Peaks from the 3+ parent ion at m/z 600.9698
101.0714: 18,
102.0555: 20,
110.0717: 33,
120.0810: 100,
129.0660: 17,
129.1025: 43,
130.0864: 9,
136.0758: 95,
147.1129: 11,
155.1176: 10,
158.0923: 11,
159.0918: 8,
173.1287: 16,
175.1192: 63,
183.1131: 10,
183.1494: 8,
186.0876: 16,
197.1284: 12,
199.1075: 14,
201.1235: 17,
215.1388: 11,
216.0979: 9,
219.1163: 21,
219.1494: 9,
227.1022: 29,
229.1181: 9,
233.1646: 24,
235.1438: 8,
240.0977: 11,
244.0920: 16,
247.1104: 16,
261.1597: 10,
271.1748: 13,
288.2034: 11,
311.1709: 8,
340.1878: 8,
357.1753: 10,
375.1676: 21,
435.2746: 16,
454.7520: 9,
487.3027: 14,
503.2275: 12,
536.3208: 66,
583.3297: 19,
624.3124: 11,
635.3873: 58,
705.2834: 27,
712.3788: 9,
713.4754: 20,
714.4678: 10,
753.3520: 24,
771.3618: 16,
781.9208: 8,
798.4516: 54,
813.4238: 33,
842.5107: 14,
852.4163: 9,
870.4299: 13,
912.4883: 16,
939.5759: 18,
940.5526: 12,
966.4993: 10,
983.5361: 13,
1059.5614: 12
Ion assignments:
y1: 175.1192
y2: 288.2034
y3: 435.2746
y4: 536.3208
y5: 635.3873
y6: 798.4516
y8: 983.5361
b2: 247.1104
b3: 375.1676
b4: 503.2275
b6: 705.2834
y1-17: 158.0923
y2-17: 271.1748
y7-18^2: 454.7520
y8-17: 966.4993
b2-64: 183.1131
b3-64: 311.1709
a2: 219.1163
int. VT-28: 173.1287
int. GQ: 186.0876
int. VT: 201.1235
int. QS: 216.0979
int. DL: 229.1181
int. FL-28: 233.1646
int. FL: 261.1597
immonium Q: 101.0714
immonium F: 120.0810
immonium Y: 136.0758
Putative peptide: M[Oxidation]VQQSDLGQYVTFLR
Chance of being right: 0.99
Other contenders: -
Modifications: oxidation on M1
Formula: C79H125N21O25S
Protein: Alpha-1,3/1,6-mannosyltransferase ALG2 (ALG2, Q9H553)
Organism: Homo sapiens
Neutral mass: 1799.888 Da
Order not fixed by the main ion series: M1-V2, S5-D6, G8-Q9

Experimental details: The sample comes from Homo sapiens. Sample conditions: material: primary fibroblasts; treatment: interleukin 1-beta; extract: cytoplasmic fraction; method: Q Exactive, data-dependent, label-free. Proteolysis: trypsin. Fragmentation method: HCD.